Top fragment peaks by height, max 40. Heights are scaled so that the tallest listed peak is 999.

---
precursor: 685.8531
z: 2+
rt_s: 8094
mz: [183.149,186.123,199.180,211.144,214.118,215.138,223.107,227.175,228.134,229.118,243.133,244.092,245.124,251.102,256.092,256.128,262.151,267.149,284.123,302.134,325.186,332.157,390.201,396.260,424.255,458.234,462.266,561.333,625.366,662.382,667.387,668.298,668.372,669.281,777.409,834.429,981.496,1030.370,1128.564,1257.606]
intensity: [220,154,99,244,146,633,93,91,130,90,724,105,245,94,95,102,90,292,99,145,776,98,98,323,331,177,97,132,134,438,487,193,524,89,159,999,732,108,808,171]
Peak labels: 462.266 -> y4, 561.333 -> y5 +V, 662.382 -> y6 +T, 777.409 -> y7 +D, 834.429 -> y8 +G, 981.496 -> y9 +F, 1128.564 -> y10 +F, 1257.606 -> y11 +E, 243.133 -> b2 +IE, 390.201 -> b3 +F, 215.138 -> a2
First choice: IEFFGDTVSSLR, 0.98
Modifications: none
Elemental formula: C62H95N15O20
Monoisotopic mass: 1369.6878 Da
Share of listed intensity explained: 46%
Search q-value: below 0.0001
Protein: Transcription-repair-coupling factor (mfd, Q8KEN4)
Precursor neutral mass: 1369.692 Da
Order not shown by the fragments: S9-R12

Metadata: Source species: Chlorobaculum tepidum TLS. Sample details: material: whole cell lysate; time: 40 hours post incubation. Digested with trypsin. MS/MS fragmentation: HCD.